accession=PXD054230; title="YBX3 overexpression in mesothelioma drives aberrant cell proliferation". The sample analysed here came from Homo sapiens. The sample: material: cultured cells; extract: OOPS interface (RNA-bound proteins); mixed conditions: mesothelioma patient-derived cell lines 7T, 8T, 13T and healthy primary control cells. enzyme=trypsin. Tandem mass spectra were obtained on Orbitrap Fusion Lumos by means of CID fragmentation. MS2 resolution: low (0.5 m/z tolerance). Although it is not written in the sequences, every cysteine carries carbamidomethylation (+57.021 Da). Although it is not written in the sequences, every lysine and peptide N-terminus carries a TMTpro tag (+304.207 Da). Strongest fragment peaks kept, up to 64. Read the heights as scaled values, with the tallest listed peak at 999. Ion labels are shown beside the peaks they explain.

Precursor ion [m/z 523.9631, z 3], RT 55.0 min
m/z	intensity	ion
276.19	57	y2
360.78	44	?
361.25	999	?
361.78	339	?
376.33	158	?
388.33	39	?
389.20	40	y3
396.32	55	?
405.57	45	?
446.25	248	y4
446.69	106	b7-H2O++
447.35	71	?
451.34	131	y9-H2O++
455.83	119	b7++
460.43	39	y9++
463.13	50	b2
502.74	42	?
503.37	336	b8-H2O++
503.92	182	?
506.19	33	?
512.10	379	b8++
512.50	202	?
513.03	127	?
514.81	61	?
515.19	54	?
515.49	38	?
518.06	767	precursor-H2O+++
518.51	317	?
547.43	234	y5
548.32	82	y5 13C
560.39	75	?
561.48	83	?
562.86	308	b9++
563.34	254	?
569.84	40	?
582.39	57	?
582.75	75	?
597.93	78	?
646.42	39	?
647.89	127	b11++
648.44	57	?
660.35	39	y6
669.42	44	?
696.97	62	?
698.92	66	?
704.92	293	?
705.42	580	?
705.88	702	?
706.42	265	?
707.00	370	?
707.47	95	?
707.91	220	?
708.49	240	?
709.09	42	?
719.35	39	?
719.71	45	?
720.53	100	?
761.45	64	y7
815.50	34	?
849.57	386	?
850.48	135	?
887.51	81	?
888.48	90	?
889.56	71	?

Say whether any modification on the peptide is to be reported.
No, none to report.

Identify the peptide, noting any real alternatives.
GTSTSATLTGLTR [99%]

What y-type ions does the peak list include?
y2, y3, y4, y5, y6, y7 and y9.

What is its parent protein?
Fibronectin (FN1, P02751), residues 2243 to 2255.

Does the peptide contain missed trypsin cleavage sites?
Count: 0.

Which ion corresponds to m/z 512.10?
The signal at m/z 512.10 corresponds to b8++, namely the first 8 residues (GTSTSATL), charge 2+.